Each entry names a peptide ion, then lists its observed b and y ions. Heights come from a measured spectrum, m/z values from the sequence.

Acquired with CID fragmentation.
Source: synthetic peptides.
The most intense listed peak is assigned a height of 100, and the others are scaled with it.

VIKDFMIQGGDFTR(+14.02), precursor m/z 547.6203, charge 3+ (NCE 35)
189.135:4 y1
213.160:8 b2
290.182:6 y2
302.179:1 b5 2+
333.664:2 y6 2+
341.255:4 b3
367.699:2 b6 2+
397.693:54 y7 2+
424.241:26 b7 2+
437.251:12 y3
454.235:19 y8 2+
456.282:4 b4
488.270:59 b8 2+
516.781:13 b9 2+
519.755:21 y9 2+
593.290:3 y10 2+
603.350:12 b5
609.299:21 y5
650.803:1 y11 2+
666.321:100 y6
676.339:2 b12 2+
714.851:79 y12 2+
726.863:1 b13 2+
734.391:32 b6
771.393:5 y13 2+
794.379:28 y7
847.475:39 b7
975.533:2 b8

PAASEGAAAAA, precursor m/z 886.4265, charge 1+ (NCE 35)
327.166:3 b4
456.209:8 b5
513.230:10 b6
584.267:12 b7
647.299:2 y8
655.305:25 b8
718.337:2 y9
726.342:96 b9
797.379:100 b10

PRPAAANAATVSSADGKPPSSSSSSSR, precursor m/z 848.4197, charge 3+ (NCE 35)
254.161:2 b2
410.725:1 b9 2+
441.202:2 y9 2+
461.249:1 b10 2+
489.728:22 y10 2+
493.288:2 b5
510.783:1 b11 2+
553.775:2 y11 2+
564.325:2 b6
582.286:6 y12 2+
610.279:2 y6
633.333:1 b14 2+
678.368:3 b7
690.847:12 b15 2+
697.311:3 y7
719.358:3 b16 2+
749.405:3 b8
762.350:3 y16 2+
783.405:39 b17 2+
784.343:11 y8
820.442:6 b9
831.932:6 b18 2+
881.396:8 y9
921.490:2 b10
923.974:2 b20 2+
978.449:100 y10
1020.559:9 b11
1106.544:1 y11
1107.591:3 b12
1145.549:15 y25 2+
1163.565:5 y12
1194.623:1 b13
1265.660:4 b14
1278.592:2 y13
1380.687:10 b15
1437.708:4 b16
1565.803:4 b17

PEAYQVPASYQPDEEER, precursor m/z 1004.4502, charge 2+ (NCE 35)
298.140:1 b3
433.204:2 y3
461.203:1 b4
562.247:3 y4
589.262:8 b5
660.789:7 y11 2+
688.330:29 b6
774.326:21 y6
785.383:1 b7
855.884:4 y14 2+
856.420:4 b8
902.385:6 y7
943.452:4 b9
955.924:2 y16 2+
1065.448:6 y8
1106.515:4 b10
1152.480:7 y9
1223.517:3 y10
1234.574:11 b11
1320.570:100 y11
1419.639:11 y12
1446.654:2 b13
1547.697:3 y13
1575.696:1 b14

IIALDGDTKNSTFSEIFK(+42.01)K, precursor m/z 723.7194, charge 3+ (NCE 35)
227.175:4 b2
298.213:4 b3
317.218:1 y2
411.297:2 b4
464.287:9 y3
470.761:3 y7 2+
521.284:2 y8 2+
526.324:3 b5
564.800:2 y9 2+
577.371:7 y4
615.322:3 b12 2+
685.869:2 y11 2+
688.856:2 b13 2+
698.372:2 b7
706.413:9 y5
736.393:3 y12 2+
793.445:12 y6
796.894:4 b15 2+
799.420:1 b8
822.417:12 y14 2+
853.436:8 b16 2+
879.931:22 y15 2+
926.970:2 b17 2+
927.515:6 b9
936.473:16 y16 2+
940.514:9 y7
971.991:100 y17 2+
1012.023:16 b18 2+
1028.533:3 y18 2+
1041.562:2 y8
1128.594:1 y9
1229.637:2 b12

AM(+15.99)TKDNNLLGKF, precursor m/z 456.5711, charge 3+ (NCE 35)
147.594:3 y2 2+
166.086:5 y1
219.080:5 b2
232.647:3 y4 2+
282.128:3 b5 2+
289.189:5 y5 2+
294.181:9 y2
320.127:3 b3
339.150:5 b6 2+
351.203:52 y3
396.171:47 b7 2+
403.232:7 y7 2+
448.222:16 b4
464.287:100 y4
509.255:5 b9 2+
524.793:5 y9 2+
537.766:3 b10 2+
563.249:5 b5
575.317:43 y10 2+
577.371:24 y5
601.814:5 b11 2+
648.834:7 y11 2+
677.292:3 b6
791.335:21 b7
904.419:3 b8

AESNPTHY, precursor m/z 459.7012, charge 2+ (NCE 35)
182.081:5 y1
201.087:43 b2
288.119:9 b3
319.140:7 y2
359.661:8 y6 2+
369.164:3 b7 2+
402.162:17 b4
420.188:3 y3
424.183:3 y7 2+
499.215:3 b5
517.241:52 y4
600.262:2 b6
631.283:14 y5
718.315:100 y6
737.321:7 b7